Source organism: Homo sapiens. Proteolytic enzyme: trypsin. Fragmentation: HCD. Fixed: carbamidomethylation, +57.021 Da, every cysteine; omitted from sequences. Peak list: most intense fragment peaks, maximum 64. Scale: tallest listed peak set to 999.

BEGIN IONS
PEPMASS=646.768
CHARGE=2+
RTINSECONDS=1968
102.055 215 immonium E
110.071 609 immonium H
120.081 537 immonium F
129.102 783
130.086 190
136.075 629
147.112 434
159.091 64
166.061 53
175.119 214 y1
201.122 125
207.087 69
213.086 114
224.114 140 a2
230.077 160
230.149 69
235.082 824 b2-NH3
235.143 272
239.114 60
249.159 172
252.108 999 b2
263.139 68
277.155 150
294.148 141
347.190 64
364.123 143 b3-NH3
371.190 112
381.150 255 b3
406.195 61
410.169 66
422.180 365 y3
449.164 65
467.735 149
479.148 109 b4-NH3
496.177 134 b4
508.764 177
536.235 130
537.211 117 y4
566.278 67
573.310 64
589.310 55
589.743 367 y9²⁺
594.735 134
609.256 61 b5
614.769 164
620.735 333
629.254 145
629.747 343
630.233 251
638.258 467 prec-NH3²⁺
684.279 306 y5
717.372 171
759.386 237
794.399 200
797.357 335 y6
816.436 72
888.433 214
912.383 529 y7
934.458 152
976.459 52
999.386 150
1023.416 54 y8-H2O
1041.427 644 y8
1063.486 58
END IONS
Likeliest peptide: NHEDIFDCSR
Estimated probability: 0.99
Other possibilities: n/a
Modified residues: only the fixed ones
Formula: C52H77N17O20S
Calculated monoisotopic mass: 1291.5251 Da
Explained intensity: 51%
Backbone bonds with an ion: 8 of 9